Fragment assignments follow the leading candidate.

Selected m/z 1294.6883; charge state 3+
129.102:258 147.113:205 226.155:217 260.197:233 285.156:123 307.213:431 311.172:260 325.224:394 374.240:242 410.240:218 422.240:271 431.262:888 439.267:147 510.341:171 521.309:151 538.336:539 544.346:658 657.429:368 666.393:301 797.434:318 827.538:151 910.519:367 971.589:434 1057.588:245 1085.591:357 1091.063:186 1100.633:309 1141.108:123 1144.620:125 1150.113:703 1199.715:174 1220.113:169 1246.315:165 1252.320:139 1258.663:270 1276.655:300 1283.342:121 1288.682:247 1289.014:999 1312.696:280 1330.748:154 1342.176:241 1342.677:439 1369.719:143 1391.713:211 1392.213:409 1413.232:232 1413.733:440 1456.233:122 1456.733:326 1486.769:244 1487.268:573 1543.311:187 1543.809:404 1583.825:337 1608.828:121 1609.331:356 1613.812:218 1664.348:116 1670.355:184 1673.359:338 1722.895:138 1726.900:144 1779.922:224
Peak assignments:
- y1-H2O+, 129.102
- y1+, 147.113
- b2+, 226.155
- y2+, 260.197
- int LGN, 285.156
- b3-H2O+, 307.213
- int PVN, 311.172
- b3+, 325.224
- y3+, 374.240
- int PVNV, 410.240
- b4-NH3+, 422.240
- y4+, 431.262
- b4+, 439.267
- a5+, 510.341
- b5-NH3+, 521.309
- b5+, 538.336
- y5+, 544.346
- y6+, 657.429
- b6+, 666.393
- b7+, 797.434
- y8+, 827.538
- b8+, 910.519
- y10+, 971.589
- b9+, 1057.588
- y20++, 1085.591
- y11+, 1100.633
- y21-H2O++, 1141.108
- b10+, 1144.620
- y21++, 1150.113
- b21++, 1220.113
- b11+, 1258.663
- b22++, 1276.655
- prec-H2O+++, 1288.682
- prec-NH3+++, 1289.014
- y24++, 1312.696
- y13+, 1330.748
- b23++, 1342.176
- b23++ M+1, 1342.677
- y25++, 1369.719
- b24++, 1391.713
- b24++ M+1, 1392.213
- y26++, 1413.232
- y26++ M+1, 1413.733
- b25++, 1456.233
- b25++ M+1, 1456.733
- y27++, 1486.769
- y27++ M+1, 1487.268
- y28++, 1543.311
- y28++ M+1, 1543.809
- b14+, 1583.825
- y29++, 1608.828
- y29++ M+1, 1609.331
- y30-NH3++, 1664.348
Shortlist:
  KPVNVQMLFSNPLDEPVRDC[+57.0215]VLMVEGSGLLLGNLK (high)
PTMs: carbamidomethylation on C20; Elemental formula: C171H285N45O51S3; Calculated monoisotopic mass: 3881.0253 Da; Mass error: +4.6 ppm; Bond coverage: 24 of 34; From protein: Protein-glutamine gamma-glutamyltransferase E (TGM3, Q08188); Residues: 609-643; Species: Homo sapiens; Measured neutral mass: 3881.043 Da

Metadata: The biological source of the sample is Homo sapiens. Protease: trypsin. Fragmentation technique: HCD.